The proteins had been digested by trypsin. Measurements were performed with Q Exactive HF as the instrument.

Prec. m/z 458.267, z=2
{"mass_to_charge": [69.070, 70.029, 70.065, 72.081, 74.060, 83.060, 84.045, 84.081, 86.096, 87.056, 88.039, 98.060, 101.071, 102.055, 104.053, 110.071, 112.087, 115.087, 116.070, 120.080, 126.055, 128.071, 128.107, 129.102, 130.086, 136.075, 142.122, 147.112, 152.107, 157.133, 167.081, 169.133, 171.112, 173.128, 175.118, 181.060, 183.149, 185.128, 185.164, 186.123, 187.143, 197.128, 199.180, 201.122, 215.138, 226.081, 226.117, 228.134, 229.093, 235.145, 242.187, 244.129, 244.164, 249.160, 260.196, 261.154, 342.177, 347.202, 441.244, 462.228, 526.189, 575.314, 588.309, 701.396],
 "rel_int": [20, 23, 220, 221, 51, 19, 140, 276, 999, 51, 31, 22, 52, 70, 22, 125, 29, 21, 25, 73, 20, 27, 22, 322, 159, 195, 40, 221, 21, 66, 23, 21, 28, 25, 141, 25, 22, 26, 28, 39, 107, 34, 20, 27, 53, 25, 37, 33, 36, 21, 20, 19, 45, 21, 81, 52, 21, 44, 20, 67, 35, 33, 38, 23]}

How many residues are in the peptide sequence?
Length: 8 residues.

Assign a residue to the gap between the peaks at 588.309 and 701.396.
The two peaks differ by 113.087; this matches leucine or isoleucine (L/I), residue mass 113.084.

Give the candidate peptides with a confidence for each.
1. LTINNVNK (0.95)

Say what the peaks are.
147.11 y1, 261.15 y2, 588.31 y5, 701.40 y6, 215.14 b2, 129.10 y1-H2O, 130.09 y1-NH3, 244.13 y2-NH3, 197.13 b2-H2O, 187.14 a2, 342.18 internal-INN, 441.24 internal-INNV, 72.08 V immonium, 74.06 T immonium, 84.08 K-NH3 immonium, 86.10 L/I immonium, 87.06 N immonium

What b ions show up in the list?
b2.

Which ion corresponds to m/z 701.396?
The peak at m/z 701.396 is the ion y6, which here means the last 6 residues (INNVNK), charge 1+.

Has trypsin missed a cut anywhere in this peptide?
No, none.